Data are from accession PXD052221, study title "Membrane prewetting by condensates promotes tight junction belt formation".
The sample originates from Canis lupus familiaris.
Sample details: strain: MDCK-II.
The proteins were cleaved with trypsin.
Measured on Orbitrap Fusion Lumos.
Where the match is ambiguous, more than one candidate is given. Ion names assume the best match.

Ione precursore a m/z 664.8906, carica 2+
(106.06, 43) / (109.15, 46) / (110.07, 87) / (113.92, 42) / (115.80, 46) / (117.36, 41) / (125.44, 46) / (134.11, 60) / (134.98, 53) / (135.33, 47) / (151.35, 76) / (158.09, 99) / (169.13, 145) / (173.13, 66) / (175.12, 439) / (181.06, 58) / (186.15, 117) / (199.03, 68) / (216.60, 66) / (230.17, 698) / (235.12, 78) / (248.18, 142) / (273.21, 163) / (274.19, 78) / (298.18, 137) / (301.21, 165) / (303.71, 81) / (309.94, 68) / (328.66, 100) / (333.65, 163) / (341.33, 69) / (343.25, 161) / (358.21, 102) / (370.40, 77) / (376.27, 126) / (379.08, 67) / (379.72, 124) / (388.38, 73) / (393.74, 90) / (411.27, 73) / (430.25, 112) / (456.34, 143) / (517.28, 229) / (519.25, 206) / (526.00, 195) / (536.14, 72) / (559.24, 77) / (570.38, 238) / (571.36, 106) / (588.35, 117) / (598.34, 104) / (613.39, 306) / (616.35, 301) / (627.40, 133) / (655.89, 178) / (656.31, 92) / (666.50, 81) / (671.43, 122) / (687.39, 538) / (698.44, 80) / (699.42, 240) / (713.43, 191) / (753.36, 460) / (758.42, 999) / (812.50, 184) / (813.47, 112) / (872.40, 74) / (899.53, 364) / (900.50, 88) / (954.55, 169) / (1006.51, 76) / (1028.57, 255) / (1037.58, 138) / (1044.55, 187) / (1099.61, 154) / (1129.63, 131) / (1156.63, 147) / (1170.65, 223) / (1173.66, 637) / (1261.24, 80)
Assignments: 175.12 (y1 +R); 274.19 (y2 +V); 571.36 (y5 +PVT); 713.43 (y7 +AA); 812.50 (y8 +V); 899.53 (y9 +S); 1028.57 (y10 +E); 301.21 (b1 +[TMT6plex]-A); 430.25 (b2 +E); 517.28 (b3 +S); 616.35 (b4 +V); 687.39 (b5 +A); 758.42 (b6 +A); 954.55 (b8 +PV); 158.09 (y1-NH3); 358.21 (y3-NH3); 598.34 (b4-H2O); 1037.58 (b9-H2O); 273.21 (a1); 588.35 (a4); 655.89 (prec-H2O^2); 298.18 (internal-PVT); 230.17 (whole tag)
Proposed peptides:
* [TMT6plex]-AESVAAPVTVR (confidence 99%)
Modifications: a TMT 6/10/11-plex tag on the N-terminus; Monoisotopic mass: 1327.7663 Da; Error: +0.3 ppm; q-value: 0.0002; Order not fixed by the main ion series: P7-V8